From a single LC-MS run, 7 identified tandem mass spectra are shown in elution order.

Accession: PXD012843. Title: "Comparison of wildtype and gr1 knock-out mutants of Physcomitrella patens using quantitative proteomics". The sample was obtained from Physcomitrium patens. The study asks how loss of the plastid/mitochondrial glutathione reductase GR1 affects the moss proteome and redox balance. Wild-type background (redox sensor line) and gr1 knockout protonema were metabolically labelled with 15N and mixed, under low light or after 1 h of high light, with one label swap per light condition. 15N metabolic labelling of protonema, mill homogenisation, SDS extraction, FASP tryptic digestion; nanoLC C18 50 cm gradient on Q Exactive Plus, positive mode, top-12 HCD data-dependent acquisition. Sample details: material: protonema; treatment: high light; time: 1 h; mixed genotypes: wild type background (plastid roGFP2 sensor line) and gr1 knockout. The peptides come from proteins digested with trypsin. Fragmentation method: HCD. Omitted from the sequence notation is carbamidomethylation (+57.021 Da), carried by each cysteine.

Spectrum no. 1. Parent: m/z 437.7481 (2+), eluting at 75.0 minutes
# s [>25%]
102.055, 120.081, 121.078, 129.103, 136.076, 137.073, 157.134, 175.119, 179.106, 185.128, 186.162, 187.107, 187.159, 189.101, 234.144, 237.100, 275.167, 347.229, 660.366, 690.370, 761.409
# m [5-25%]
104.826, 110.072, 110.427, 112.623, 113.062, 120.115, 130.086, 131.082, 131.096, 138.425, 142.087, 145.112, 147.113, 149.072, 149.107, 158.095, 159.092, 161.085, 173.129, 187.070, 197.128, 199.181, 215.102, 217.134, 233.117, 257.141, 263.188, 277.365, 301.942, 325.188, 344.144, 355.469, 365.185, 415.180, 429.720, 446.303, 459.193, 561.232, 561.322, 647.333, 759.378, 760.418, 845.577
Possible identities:
#1 LAEDVLSK (0.99)
PTMs: none
From protein: RNA helicase (LOC112286819, A9RTW1)
Protein positions: 301-308
Species: Physcomitrium patens
Fragment ions: 147.113 is y1 | 234.144 is y2 | 347.229 is y3 | 446.303 is y4 | 561.322 is y5 | 690.370 is y6 | 761.409 is y7 | 185.128 is b2 | 129.103 is y1-H2O | 130.086 is y1-NH3 | 157.134 is a2 | 344.144 is int. EDV | 415.180 is int. AEDV | 102.055 is immonium E

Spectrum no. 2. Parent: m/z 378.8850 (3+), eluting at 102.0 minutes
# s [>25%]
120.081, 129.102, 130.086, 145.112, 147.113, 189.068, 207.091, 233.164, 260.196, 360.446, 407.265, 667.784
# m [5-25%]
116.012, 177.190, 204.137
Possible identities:
#1 KLEEDIFIK (0.90)
PTMs: none
From protein: Hyaluronan/mRNA-binding protein domain-containing protein (LOC112284872, A9SND7)
Protein positions: 290-298
Species: Physcomitrium patens
Fragment ions: 147.113 is y1 | 260.196 is y2 | 407.265 is y3 | 204.137 is y3^2+ | 129.102 is y1-H2O | 130.086 is y1-NH3 | 120.081 is immonium F

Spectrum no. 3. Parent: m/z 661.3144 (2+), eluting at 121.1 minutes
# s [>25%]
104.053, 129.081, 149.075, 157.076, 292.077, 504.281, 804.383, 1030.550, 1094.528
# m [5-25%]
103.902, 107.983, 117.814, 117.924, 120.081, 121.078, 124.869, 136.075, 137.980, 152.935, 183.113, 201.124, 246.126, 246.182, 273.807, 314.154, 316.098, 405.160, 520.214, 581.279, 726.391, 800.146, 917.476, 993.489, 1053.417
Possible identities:
#1 MCILGENPPYK (0.90)
PTMs: only the fixed ones
From protein: EF1Bgamma class glutathione S-transferase (EF1Bgamma4, A9T682)
Protein positions: 354-364
Species: Physcomitrium patens
Fragment ions: 504.281 is y4 | 804.383 is y7 | 917.476 is y8 | 1030.550 is y9 | 292.077 is b2 | 405.160 is b3 | 104.053 is immonium M | 136.075 is immonium Y

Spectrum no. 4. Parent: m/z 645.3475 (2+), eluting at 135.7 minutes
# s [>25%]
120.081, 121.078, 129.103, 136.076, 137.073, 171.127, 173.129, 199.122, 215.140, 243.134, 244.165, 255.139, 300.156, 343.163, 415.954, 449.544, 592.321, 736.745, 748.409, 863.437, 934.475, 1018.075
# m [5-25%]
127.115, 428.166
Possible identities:
#1 EILADGVAAFQR (0.90)
PTMs: none
From protein: Pectinesterase (LOC112281747, A0A2K1KPI9)
Protein positions: 109-120
Species: Physcomitrium patens
Fragment ions: 592.321 is y5 | 748.409 is y7 | 863.437 is y8 | 934.475 is y9 | 243.134 is b2 | 215.140 is a2 | 300.156 is int. LAD | 343.163 is int. ADGV | 120.081 is immonium F

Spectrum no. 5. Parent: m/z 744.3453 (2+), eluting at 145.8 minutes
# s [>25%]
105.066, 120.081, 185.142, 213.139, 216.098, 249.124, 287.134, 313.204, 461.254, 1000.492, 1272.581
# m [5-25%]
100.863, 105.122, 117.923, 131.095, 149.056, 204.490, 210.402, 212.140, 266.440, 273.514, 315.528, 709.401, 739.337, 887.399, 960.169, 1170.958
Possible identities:
#1 SQALSDFYDQWK (0.90)
PTMs: none
From protein: Puromycin-sensitive aminopeptidase (LOC112277956, A0A2K1IBD5)
Protein positions: 888-899
Species: Physcomitrium patens
Fragment ions: 461.254 is y3 | 739.337 is y5 | 1272.581 is y10 | 216.098 is b2 | 287.134 is b3 | 120.081 is immonium F

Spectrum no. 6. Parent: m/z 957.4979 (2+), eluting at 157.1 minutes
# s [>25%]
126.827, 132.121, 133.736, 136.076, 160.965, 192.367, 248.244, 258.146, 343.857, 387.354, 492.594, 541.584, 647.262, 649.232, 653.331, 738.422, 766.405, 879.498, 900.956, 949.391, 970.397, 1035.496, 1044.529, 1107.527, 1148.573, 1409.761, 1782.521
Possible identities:
#1 LPQGEQLIPDAAEYIEK (0.90)
PTMs: none
From protein: Coatomer subunit beta (LOC112277242, A0A2K1IEH2)
Protein positions: 164-180
Species: Physcomitrium patens
Fragment ions: 1035.496 is y9 | 1148.573 is y10 | 900.956 is y16^2+ | 653.331 is b6 | 766.405 is b7 | 879.498 is b8 | 258.146 is y2-H2O | 647.262 is int. PDAAEY | 136.076 is immonium Y

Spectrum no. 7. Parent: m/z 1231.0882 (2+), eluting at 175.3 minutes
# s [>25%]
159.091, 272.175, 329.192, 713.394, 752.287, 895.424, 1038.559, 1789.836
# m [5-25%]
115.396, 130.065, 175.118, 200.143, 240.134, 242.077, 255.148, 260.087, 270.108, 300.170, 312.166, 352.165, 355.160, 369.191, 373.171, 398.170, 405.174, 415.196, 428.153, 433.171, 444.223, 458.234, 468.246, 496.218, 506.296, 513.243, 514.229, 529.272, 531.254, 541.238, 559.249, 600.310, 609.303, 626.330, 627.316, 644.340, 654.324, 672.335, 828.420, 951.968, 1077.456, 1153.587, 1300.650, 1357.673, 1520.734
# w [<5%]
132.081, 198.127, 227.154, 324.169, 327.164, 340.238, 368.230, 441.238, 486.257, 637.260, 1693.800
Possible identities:
#1 WLDGSLPGDYGFDPLDLAAEPGR (0.99)
PTMs: none
Fragment ions: 175.118 is y1 | 329.192 is y3 | 458.234 is y4 | 529.272 is y5 | 600.310 is y6 | 713.394 is y7 | 828.420 is y8 | 1038.559 is y10 | 1153.587 is y11 | 1300.650 is y12 | 1357.673 is y13 | 1520.734 is y14 | 1789.836 is y17 | 895.424 is y17^2+ | 951.968 is y18^2+ | 300.170 is b2 | 415.196 is b3 | 559.249 is b5 | 672.335 is b6 | 312.166 is y3-NH3 | 541.238 is b5-H2O | 654.324 is b6-H2O | 272.175 is a2 | 531.254 is a5 | 644.340 is a6 | 242.077 is int. DGS-H2O | 260.087 is int. DGS | 270.108 is int. PGD | 355.160 is int. AEPG | 373.171 is int. LDGS | 433.171 is int. PGDY | 637.260 is int. PGDYGF | 159.091 is immonium W